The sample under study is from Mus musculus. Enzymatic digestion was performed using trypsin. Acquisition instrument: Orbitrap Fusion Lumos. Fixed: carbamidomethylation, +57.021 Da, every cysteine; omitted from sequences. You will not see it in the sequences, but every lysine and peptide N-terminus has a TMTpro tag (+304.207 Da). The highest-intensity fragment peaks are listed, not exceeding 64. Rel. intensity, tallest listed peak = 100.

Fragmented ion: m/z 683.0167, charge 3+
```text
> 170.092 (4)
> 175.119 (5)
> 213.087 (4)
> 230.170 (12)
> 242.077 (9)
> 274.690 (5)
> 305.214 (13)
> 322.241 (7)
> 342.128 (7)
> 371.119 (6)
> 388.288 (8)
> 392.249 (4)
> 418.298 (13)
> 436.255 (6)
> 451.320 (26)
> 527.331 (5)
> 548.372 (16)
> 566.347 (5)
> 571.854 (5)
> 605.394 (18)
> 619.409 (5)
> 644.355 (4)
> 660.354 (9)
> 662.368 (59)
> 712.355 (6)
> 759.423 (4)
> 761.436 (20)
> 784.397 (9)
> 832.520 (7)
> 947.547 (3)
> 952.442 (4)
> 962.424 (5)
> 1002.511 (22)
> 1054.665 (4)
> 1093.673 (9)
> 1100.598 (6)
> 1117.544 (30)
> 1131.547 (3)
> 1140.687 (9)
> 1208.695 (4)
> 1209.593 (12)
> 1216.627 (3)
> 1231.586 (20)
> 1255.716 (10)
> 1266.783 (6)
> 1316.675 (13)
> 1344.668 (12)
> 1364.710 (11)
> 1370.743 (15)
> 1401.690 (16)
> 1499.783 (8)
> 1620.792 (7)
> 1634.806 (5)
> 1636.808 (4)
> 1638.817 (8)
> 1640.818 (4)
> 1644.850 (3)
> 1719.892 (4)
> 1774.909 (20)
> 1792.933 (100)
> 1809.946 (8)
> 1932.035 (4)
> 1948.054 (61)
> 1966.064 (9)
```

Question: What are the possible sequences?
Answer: LS[Phospho]RDEDDNLGPK
Estimated probability: 0.99

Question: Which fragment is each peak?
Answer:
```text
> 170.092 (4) [n/a]
> 175.119 (5) [n/a]
> 213.087 (4) [n/a]
> 230.170 (12) [n/a]
> 242.077 (9) [n/a]
> 274.690 (5) [y2++]
> 305.214 (13) [cleaved tag]
> 322.241 (7) [n/a]
> 342.128 (7) [n/a]
> 371.119 (6) [n/a]
> 388.288 (8) [n/a]
> 392.249 (4) [n/a]
> 418.298 (13) [b1]
> 436.255 (6) [n/a]
> 451.320 (26) [y1]
> 527.331 (5) [n/a]
> 548.372 (16) [y2]
> 566.347 (5) [n/a]
> 571.854 (5) [n/a]
> 605.394 (18) [y3]
> 619.409 (5) [n/a]
> 644.355 (4) [n/a]
> 660.354 (9) [n/a]
> 662.368 (59) [n/a]
> 712.355 (6) [n/a]
> 759.423 (4) [n/a]
> 761.436 (20) [n/a]
> 784.397 (9) [n/a]
> 832.520 (7) [y5]
> 947.547 (3) [y6]
> 952.442 (4) [n/a]
> 962.424 (5) [n/a]
> 1002.511 (22) [b6-H3PO4]
> 1054.665 (4) [n/a]
> 1093.673 (9) [n/a]
> 1100.598 (6) [n/a]
> 1117.544 (30) [b7-H3PO4]
> 1131.547 (3) [n/a]
> 1140.687 (9) [n/a]
> 1208.695 (4) [n/a]
> 1209.593 (12) [n/a]
> 1216.627 (3) [n/a]
> 1231.586 (20) [b8-H3PO4]
> 1255.716 (10) [n/a]
> 1266.783 (6) [n/a]
> 1316.675 (13) [n/a]
> 1344.668 (12) [b9-H3PO4]
> 1364.710 (11) [n/a]
> 1370.743 (15) [n/a]
> 1401.690 (16) [b10-H3PO4]
> 1499.783 (8) [n/a]
> 1620.792 (7) [n/a]
> 1634.806 (5) [n/a]
> 1636.808 (4) [n/a]
> 1638.817 (8) [n/a]
> 1640.818 (4) [n/a]
> 1644.850 (3) [n/a]
> 1719.892 (4) [n/a]
> 1774.909 (20) [n/a]
> 1792.933 (100) [n/a]
> 1809.946 (8) [n/a]
> 1932.035 (4) [n/a]
> 1948.054 (61) [n/a]
> 1966.064 (9) [n/a]
```

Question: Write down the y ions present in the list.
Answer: y1, y2, y3, y5 and y6.